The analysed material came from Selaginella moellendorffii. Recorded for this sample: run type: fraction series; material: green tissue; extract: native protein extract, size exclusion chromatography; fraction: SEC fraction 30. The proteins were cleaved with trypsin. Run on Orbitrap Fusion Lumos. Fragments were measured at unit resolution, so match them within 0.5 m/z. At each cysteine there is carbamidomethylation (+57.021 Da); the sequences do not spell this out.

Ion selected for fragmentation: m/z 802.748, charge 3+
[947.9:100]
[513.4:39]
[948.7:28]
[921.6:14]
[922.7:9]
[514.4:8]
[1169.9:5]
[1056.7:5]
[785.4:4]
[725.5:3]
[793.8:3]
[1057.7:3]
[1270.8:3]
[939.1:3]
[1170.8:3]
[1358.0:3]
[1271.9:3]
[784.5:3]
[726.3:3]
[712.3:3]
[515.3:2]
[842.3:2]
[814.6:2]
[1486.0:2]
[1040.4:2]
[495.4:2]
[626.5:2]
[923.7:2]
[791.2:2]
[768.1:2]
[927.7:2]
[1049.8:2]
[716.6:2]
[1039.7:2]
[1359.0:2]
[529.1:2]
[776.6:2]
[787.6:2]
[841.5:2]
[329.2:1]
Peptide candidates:
* RGDGGELELELTSKPVPDPSPGR (0.99)
Modified residues: none
Formula: C102H168N30O37
Explained intensity: 74%
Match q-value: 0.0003
Order not shown by the fragments: R1-E8, P15-V16, P17-D18, P19-R23
Annotated peaks: [(513.4, "y5+"), (725.5, "y7+"), (921.6, "y9+"), (1049.8, "y10+"), (814.6, "b8+"), (927.7, "b9+"), (1056.7, "b10+"), (1169.9, "b11+"), (1270.8, "b12+"), (1358.0, "b13+"), (1486.0, "b14+"), (947.9, "b18++"), (495.4, "y5-H2O+"), (514.4, "y5+ 13C"), (922.7, "y9+ 13C"), (1057.7, "b10+ 13C"), (1170.8, "b11+ 13C"), (1271.9, "b12+ 13C"), (1359.0, "b13+ 13C")]